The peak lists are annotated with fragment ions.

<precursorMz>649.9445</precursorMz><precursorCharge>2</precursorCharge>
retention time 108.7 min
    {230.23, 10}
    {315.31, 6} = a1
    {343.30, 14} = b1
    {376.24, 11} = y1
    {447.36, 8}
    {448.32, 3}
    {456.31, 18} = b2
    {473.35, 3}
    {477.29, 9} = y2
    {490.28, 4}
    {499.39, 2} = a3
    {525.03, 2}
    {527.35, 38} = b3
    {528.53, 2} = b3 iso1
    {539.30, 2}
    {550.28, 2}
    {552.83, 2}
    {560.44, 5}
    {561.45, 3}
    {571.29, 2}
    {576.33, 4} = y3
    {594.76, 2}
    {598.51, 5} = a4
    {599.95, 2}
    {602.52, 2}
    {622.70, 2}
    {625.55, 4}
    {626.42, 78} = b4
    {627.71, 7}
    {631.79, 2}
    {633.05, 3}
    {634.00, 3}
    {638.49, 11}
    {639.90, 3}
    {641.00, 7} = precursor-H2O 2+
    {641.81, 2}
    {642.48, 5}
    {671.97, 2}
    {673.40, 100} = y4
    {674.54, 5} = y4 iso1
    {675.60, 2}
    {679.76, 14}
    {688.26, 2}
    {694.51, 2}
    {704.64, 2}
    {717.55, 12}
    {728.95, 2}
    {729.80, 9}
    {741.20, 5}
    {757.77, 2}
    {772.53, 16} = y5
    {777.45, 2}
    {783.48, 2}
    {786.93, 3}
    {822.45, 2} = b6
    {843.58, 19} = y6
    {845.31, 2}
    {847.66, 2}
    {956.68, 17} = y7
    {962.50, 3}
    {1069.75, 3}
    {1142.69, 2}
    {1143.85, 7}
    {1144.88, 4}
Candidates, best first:
* [TMT6plex]-LLAVPVTK[TMT6plex] | 99%
Modified residues: a TMT 6/10/11-plex tag on the N-terminus and a TMT 6/10/11-plex tag on K8 | Elemental formula: C56[13C]8H113N11[15N]2O14 | Calculated mass: 1297.8739 Da | Precursor error: +0.4 ppm | Matched intensity: 67% | Bond coverage: 7 of 7 | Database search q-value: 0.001 | Organism: Paratrimastix pyriformis | Residues whose order the peaks leave open: none

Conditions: The sample analysed here came from Paratrimastix pyriformis. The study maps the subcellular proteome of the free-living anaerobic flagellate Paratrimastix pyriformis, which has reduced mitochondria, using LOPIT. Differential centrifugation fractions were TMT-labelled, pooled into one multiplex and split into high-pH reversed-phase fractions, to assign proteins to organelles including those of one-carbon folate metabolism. The sample: material: cells; tmt channels: differential centrifugation subcellular fractions (LOPIT). Proteolysis: trypsin. Instrument used: Orbitrap Fusion. Fragmentation used: CID. MS2 resolution: low (0.5 m/z tolerance).